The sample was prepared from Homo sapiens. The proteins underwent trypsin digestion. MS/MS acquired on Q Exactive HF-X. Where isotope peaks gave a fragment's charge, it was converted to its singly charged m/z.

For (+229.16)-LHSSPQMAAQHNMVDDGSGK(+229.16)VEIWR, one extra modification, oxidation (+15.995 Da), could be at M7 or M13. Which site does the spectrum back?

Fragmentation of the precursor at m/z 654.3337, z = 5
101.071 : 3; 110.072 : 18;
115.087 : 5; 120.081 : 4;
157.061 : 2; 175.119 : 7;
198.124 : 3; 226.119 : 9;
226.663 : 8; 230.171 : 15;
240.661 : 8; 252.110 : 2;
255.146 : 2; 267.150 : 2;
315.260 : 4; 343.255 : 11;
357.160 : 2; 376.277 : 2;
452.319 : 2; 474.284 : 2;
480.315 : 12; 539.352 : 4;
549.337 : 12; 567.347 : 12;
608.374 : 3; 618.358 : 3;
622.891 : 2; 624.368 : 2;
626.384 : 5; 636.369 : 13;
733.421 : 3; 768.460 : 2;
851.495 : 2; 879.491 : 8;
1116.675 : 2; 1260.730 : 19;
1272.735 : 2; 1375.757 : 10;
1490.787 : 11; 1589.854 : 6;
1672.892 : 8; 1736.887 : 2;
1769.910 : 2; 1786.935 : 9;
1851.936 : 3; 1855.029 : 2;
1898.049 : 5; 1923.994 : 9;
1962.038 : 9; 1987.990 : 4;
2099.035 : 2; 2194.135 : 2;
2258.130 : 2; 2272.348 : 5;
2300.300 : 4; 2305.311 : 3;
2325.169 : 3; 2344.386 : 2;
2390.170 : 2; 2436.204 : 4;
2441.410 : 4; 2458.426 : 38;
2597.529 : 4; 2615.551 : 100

M13 accounts for y13 at 1736.887, y15 at 1987.990 and y18 at 2258.130, which M7 cannot do. Assigned site M13: (+229.16)-LHSSPQMAAQHNM(+15.99)VDDGSGK(+229.16)VEIWR.

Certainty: almost certain
Fragment matches:
1260.730  y9
110.072  imm. H
230.171  tag ion
636.369  b4-H2O
567.347  b3
480.315  b2
549.337  b3-H2O
343.255  b1
1490.787  y11
1375.757  y10
1923.994  y15-CH4SO
1786.935  y14-CH4SO
240.661  b2^2+
1672.892  y13-CH4SO
879.491  b6
175.119  y1
1589.854  y12
1987.990  y15
315.260  a1
539.352  a3
101.071  imm. Q
733.421  b5-H2O
2325.169  y19-CH4SO
452.319  a2
851.495  a6
474.284  y3
2194.135  y18-CH4SO
357.160  internal PQM
2099.035  y16-NH3
1116.675  y7
2258.130  y18
1736.887  y13